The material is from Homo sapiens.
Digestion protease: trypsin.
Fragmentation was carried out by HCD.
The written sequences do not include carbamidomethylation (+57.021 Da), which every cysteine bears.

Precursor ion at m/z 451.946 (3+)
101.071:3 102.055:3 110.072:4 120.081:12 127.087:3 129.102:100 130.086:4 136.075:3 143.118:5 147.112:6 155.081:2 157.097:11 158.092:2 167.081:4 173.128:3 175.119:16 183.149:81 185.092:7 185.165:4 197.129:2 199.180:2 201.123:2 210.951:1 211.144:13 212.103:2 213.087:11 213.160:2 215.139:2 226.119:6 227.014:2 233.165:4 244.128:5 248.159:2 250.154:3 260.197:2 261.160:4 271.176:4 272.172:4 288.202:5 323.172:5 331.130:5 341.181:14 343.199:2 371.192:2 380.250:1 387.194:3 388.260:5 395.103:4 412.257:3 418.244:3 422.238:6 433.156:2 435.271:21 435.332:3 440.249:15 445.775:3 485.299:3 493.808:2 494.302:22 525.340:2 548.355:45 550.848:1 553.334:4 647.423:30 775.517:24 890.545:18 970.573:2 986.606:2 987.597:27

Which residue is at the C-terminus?
R, arginine.

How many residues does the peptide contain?
The peptide is 12 residues long.

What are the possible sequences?
GVPIPN(+0.98)KVIFIR, probability 0.99

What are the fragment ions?
120.08	imm F
129.10	a2
157.10	b2
158.09	y1-NH3
175.12	y1
183.15	internal PI-CO
185.09	internal PN(+0.98)-CO
185.17	internal VI-CO
197.13	internal VP
211.14	internal PI
213.09	internal PN(+0.98)
213.16	internal VI
233.17	internal IF-CO
244.13	internal N(+0.98)K
261.16	internal IF
271.18	y2-NH3
288.20	y2
341.18	internal PN(+0.98)K
343.20	internal N(+0.98)KV
388.26	y6²⁺
418.24	y3-NH3
435.27	y3
440.25	internal PN(+0.98)KV
445.78	y7²⁺
494.30	y8²⁺
548.36	y4
550.85	y9²⁺
553.33	internal PN(+0.98)KVI
647.42	y5
775.52	y6
890.55	y7
970.57	y8-NH3
987.60	y8

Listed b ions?
b2.